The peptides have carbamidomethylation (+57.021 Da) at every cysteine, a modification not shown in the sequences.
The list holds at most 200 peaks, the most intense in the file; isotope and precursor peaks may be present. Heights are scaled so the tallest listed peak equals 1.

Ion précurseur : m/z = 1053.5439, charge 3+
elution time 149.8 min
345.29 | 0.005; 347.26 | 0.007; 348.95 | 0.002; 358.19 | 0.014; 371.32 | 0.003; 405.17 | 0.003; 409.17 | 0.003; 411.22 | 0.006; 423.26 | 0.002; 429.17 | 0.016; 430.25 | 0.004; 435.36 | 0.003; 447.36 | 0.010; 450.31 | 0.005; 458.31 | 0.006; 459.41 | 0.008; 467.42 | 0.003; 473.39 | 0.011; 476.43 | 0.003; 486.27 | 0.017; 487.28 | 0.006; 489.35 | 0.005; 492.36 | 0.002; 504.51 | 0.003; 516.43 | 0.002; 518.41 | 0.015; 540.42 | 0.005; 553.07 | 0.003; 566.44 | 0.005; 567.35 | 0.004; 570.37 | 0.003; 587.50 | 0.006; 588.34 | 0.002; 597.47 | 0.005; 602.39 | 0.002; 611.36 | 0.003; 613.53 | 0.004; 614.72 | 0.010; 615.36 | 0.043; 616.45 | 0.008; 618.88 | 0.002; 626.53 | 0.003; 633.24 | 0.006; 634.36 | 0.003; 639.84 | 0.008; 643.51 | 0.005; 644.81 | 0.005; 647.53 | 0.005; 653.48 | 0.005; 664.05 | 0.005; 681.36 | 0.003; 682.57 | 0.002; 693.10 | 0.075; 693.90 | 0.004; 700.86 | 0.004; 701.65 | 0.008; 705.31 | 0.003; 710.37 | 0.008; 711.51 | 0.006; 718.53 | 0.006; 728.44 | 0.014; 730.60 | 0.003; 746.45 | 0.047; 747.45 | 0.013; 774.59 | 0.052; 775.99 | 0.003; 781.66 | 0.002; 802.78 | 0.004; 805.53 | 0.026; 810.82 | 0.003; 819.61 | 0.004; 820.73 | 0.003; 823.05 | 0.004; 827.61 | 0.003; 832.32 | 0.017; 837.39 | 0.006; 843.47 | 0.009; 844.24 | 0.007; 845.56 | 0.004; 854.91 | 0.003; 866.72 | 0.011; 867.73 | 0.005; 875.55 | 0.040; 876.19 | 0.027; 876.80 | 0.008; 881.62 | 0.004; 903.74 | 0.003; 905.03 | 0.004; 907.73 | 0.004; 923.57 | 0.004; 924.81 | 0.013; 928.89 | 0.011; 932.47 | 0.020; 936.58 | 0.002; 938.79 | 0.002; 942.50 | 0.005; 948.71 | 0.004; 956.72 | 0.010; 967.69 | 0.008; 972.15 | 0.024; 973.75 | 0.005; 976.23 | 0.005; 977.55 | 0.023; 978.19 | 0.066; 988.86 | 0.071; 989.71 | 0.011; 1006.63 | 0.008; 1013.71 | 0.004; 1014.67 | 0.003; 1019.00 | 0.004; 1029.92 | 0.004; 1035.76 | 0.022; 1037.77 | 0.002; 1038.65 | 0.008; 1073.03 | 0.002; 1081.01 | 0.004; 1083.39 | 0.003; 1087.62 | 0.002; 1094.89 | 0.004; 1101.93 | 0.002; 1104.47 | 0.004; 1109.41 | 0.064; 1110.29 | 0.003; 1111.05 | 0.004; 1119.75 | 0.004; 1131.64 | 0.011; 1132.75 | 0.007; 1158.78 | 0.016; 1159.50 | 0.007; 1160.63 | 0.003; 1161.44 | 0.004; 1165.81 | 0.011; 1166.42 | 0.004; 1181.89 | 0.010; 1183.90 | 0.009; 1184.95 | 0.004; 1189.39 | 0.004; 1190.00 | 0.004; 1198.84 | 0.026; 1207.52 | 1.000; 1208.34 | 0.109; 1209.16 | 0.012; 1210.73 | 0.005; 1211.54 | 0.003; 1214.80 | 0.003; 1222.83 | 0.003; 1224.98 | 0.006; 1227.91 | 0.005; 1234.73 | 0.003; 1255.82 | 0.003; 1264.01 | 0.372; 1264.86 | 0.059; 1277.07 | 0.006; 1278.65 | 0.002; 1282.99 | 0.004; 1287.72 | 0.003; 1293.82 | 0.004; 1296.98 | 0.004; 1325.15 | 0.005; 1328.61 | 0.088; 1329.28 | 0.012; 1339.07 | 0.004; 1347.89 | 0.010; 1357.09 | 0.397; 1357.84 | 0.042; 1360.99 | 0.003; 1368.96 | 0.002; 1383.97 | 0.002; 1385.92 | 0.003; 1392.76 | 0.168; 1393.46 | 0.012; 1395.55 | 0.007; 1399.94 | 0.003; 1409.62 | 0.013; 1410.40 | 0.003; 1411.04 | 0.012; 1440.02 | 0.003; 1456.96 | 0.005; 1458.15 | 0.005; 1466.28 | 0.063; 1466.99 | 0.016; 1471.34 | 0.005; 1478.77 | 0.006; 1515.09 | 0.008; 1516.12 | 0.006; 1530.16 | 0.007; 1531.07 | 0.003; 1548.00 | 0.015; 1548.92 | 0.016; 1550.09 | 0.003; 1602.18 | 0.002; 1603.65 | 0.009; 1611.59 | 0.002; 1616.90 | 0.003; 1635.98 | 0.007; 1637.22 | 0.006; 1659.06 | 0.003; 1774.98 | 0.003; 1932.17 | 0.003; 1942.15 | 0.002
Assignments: 615.36: b6-H2O; 616.45: b6-H2O isotope; 746.45: b7; 747.45: b7 isotope; 774.59: y13++; 875.55: y15++; 977.55: y26+++; 988.86: y17++; 1109.41: y19++; 1207.52: y21++; 1264.01: y22++; 1328.61: y23++; 1357.09: y24++
Putative peptide: EVFAGELPVLQLLSDYPRPPVQSFEGDR - high, 90%
PTMs: none
Formula: C144H220N36O44
Mass error: +0.5 ppm
Intensity explained: 57%
Bonds covered: 9 of 27
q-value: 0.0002
Precursor neutral mass: 3157.610 Da
Residues whose order the peaks leave open: E1-V2, F3-A4, P8-V9, L10-Q11, S14-D15, Y16-R28

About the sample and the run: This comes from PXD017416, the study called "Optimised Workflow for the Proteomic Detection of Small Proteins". Taxon: Bacillus subtilis subsp. subtilis str. 168. The protein sample was treated with trypsin for digestion. Fragmented using CID. Fragment tolerance: 0.5 m/z.